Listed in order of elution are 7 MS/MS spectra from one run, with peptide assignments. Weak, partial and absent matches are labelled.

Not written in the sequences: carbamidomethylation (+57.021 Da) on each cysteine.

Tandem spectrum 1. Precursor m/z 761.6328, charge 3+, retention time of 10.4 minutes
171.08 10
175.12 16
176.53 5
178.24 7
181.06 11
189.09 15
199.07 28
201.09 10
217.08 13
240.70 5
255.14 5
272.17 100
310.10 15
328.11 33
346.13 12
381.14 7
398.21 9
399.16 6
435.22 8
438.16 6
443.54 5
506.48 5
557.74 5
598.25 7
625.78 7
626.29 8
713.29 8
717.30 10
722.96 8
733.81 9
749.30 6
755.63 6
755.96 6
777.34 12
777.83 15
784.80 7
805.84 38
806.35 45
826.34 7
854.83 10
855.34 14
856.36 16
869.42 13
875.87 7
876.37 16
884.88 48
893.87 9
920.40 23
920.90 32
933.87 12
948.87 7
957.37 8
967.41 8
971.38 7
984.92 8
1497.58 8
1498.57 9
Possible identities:
1. ESEAGTGSSEHEDGEREGS[+79.9663]PR - 0.99
Peak identities:
- 175.12: y1
- 189.09: a2
- 199.07: b2-H2O
- 201.09: EA internal
- 217.08: b2
- 255.14: y2-NH3
- 272.17: y2
- 328.11: b3-H2O
- 346.13: b3
- 398.21: y4-H3PO4
- 399.16: b4-H2O
- 435.22: y8-H3PO4 2+
- 625.78: y11-H3PO4 2+
- 626.29: y11-H3PO4 2+ isotope
- 733.81: y13-H3PO4 2+
- 755.63: prec-H2O 3+
- 755.96: prec-NH3 3+
- 777.34: y14-H3PO4 2+
- 805.84: y15-H3PO4 2+
- 806.35: y15-H3PO4 2+ isotope
- 826.34: y14 2+
- 854.83: y15 2+
- 856.36: y16-H3PO4 2+
- 869.42: y8-H3PO4
- 884.88: y17-H3PO4 2+
- 920.40: y18-H3PO4 2+
- 920.90: y18-H3PO4 2+ isotope
- 933.87: y17 2+
- 957.37: b19-H3PO4 2+
- 967.41: y8
- 984.92: y19-H3PO4 2+

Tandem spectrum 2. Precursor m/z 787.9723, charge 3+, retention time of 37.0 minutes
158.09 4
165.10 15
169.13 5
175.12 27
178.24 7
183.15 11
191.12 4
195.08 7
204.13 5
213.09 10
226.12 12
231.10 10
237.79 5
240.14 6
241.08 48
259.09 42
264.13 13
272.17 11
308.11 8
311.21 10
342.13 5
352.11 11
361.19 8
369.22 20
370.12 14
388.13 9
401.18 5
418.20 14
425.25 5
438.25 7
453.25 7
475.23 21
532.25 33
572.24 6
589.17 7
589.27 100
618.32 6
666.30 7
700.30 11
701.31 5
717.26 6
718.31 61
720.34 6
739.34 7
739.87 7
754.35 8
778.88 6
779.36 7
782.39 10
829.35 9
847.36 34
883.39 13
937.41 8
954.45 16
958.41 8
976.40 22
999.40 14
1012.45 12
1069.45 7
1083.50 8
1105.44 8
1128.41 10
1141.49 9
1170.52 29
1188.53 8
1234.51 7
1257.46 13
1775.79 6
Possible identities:
1. AGPLGGSS[+79.9663]YEEEEEEEGGGGGER - 0.40
2. AGPLGGS[+79.9663]SYEEEEEEEGGGGGER - 0.30
3. AGPLGGSSY[+79.9663]EEEEEEEGGGGGER - 0.25
The doubt is over which residue is modified.
Peak identities (best match):
- 158.09: y1-NH3
- 175.12: y1
- 226.12: b3
- 231.10: EE-CO internal
- 241.08: EE-H2O internal
- 259.09: EE internal
- 361.19: y3
- 370.12: EEE-H2O internal
- 388.13: EEE internal
- 401.18: y4-NH3
- 418.20: y4
- 453.25: b6
- 475.23: y5
- 532.25: y6
- 572.24: y7-NH3
- 589.27: y7
- 700.30: y8-H2O
- 718.31: y8
- 829.35: y9-H2O
- 847.36: y9
- 976.40: y10
- 1105.44: y11
- 1257.46: b12

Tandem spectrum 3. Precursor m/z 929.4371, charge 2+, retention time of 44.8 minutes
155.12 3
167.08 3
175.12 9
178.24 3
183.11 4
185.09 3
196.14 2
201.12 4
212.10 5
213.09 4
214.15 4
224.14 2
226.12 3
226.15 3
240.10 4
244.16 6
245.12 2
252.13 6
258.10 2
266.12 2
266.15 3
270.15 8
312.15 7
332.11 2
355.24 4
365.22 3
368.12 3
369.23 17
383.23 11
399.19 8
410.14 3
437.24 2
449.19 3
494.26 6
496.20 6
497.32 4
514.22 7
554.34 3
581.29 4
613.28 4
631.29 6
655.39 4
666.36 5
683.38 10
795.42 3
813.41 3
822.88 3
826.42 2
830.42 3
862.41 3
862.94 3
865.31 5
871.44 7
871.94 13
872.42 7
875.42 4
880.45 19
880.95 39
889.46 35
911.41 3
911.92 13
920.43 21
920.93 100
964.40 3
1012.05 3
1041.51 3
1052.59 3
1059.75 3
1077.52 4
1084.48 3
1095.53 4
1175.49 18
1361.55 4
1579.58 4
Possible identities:
1. QLVRGEPNVS[+79.9663]YICSR - 0.45
2. QLVRGEPNVSY[+79.9663]ICSR - 0.40
3. QLVRGEPNVSYICS[+79.9663]R - 0.05
The doubt is over which residue is modified.
Peak identities (best match):
- 175.12: y1
- 214.15: a2
- 224.14: b2-H2O
- 245.12: y2-NH3
- 497.32: b4
- 554.34: b5
- 655.39: a6
- 666.36: b6-NH3
- 683.38: b6
- 880.45: prec-H3PO4 2+
- 880.95: prec-H3PO4 2+ isotope
- 920.43: prec-H2O 2+
- 920.93: prec-NH3 2+
- 964.40: y7
- 1077.52: y9-H3PO4
- 1175.49: y9
- 1361.55: y11

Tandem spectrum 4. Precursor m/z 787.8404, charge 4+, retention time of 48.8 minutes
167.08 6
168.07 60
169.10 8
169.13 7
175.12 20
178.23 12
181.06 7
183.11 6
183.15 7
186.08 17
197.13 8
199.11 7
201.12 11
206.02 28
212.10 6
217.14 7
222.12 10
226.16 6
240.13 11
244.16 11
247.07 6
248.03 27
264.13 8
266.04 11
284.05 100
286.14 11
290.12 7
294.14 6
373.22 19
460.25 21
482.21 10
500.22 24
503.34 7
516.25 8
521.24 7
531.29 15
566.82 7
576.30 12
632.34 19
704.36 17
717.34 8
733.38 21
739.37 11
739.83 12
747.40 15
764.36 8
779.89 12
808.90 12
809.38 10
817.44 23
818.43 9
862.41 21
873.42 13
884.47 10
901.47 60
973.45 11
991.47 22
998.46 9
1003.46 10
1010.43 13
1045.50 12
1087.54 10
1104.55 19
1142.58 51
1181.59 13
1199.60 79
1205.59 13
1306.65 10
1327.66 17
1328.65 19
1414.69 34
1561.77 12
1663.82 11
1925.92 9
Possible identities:
1. KSSSSVQLMES[+79.9663]S[+79.9663]ESTNTTIEDEDTKVR - 0.25
2. KSSSSVQLMES[+79.9663]SES[+79.9663]TNTTIEDEDTKVR - 0.20
3. KSSSSVQLMESS[+79.9663]ES[+79.9663]TNTTIEDEDTKVR - 0.20
4. KSSSSVQLMES[+79.9663]SEST[+79.9663]NTTIEDEDTKVR - 0.10
The doubt is over which residue is modified.
Peak identities (best match):
- 175.12: y1
- 199.11: b2-NH3
- 286.14: b3-NH3
- 503.34: y4
- 576.30: b6
- 704.36: b7
- 747.40: y6
- 817.44: b8
- 862.41: y7
- 973.45: y8-H2O
- 991.47: y8
- 1087.54: y9-NH3
- 1104.55: y9
- 1205.59: y10
- 1306.65: y11

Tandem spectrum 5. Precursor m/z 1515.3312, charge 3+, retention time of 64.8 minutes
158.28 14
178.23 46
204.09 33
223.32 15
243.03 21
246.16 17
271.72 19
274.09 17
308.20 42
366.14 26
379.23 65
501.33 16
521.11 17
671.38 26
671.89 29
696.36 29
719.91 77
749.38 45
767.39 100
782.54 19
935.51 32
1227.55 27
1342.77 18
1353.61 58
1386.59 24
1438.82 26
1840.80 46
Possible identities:
1. TASEPPLAPPVS[+79.9663]EEEDEEEEEEEDDNEPPPVIAPRPEHTK - 0.60
Peak identities:
- 308.20: PPL internal
- 379.23: PPLA internal
- 671.38: y12 2+
- 671.89: y12 2+ isotope
- 696.36: b7
- 719.91: y13 2+
- 749.38: b8-H2O
- 767.39: b8
- 935.51: y8
- 1227.55: b12
- 1438.82: y13
- 1840.80: y31 2+

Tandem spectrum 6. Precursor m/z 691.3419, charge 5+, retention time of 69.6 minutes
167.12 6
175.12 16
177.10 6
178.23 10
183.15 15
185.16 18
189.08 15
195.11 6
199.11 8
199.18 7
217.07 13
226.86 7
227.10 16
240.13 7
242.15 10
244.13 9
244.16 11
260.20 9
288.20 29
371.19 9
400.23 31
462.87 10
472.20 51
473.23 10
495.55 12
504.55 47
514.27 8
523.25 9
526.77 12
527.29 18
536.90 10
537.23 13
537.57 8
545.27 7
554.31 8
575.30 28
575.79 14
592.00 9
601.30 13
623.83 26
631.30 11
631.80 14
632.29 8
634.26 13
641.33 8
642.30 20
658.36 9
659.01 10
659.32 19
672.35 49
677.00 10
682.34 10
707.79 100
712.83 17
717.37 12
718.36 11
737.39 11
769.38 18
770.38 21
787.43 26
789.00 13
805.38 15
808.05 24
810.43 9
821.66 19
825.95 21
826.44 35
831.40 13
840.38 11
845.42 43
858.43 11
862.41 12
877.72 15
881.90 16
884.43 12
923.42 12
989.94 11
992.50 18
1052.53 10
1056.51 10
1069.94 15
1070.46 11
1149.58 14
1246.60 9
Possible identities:
1. DRHS[+79.9663]PPSCHLFPPPPPPLPPPPPPDKDDIR - 0.80
2. DRHSPPS[+79.9663]CHLFPPPPPPLPPPPPPDKDDIR - 0.10
The doubt is over which residue is modified.
Peak identities (best match):
- 175.12: y1
- 288.20: y2
- 472.20: b11 3+
- 504.55: b12 3+
- 526.77: y9 2+
- 536.90: b13 3+
- 537.23: b13 3+ isotope
- 575.30: y10 2+
- 601.30: PPPPPD internal
- 623.83: y11 2+
- 634.26: b10 2+
- 672.35: y12 2+
- 707.79: b11 2+
- 825.95: y15 2+
- 826.44: y15 2+ isotope
- 858.43: y7
- 989.94: b17-H2O 2+
- 1052.53: y9
- 1149.58: y10

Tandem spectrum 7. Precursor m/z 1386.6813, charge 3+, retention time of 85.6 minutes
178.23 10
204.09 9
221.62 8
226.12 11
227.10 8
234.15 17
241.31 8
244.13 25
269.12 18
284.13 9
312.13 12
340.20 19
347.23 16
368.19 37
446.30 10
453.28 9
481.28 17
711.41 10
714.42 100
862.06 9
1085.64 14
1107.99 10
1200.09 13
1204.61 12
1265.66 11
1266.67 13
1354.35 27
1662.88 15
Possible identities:
1. AATITGTLSRIS[+79.9663]LNDDEEEKGTNPEGLSYSTLPGNVISK - 0.25
2. AATITGTLS[+79.9663]RISLNDDEEEKGTNPEGLSYSTLPGNVISK - 0.10
3. AATITGTLSRISLNDDEEEKGT[+79.9663]NPEGLSYSTLPGNVISK - 0.10
4. AATITGT[+79.9663]LSRISLNDDEEEKGTNPEGLSYSTLPGNVISK - 0.05
The doubt is over which residue is modified.
Peak identities (best match):
- 226.12: b3-H2O
- 227.10: PE internal
- 234.15: y2
- 244.13: b3
- 269.12: PGN internal
- 284.13: PEG internal
- 347.23: y3
- 368.19: PGNV internal
- 446.30: y4
- 481.28: PGNVI internal
- 711.41: b8-H2O
- 714.42: y7
- 1085.64: b11
- 1200.09: b23-H3PO4 2+
- 1265.66: y12
- 1266.67: y12 isotope

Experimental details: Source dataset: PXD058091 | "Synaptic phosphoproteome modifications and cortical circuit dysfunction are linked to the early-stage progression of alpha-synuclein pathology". Species: Mus musculus. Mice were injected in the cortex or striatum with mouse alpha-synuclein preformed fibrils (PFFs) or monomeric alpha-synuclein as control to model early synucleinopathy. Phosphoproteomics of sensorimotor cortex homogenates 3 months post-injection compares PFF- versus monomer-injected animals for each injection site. Sample conditions: strain: C57; material: sensorimotor cortex homogenate; treatment: monomeric alpha-synuclein (control); time: 3 months post-injection; extract: phosphopeptide enrichment (PolyMAC). Protein digestion was performed with trypsin. Recorded with HCD fragmentation (instrument: Orbitrap Fusion Lumos).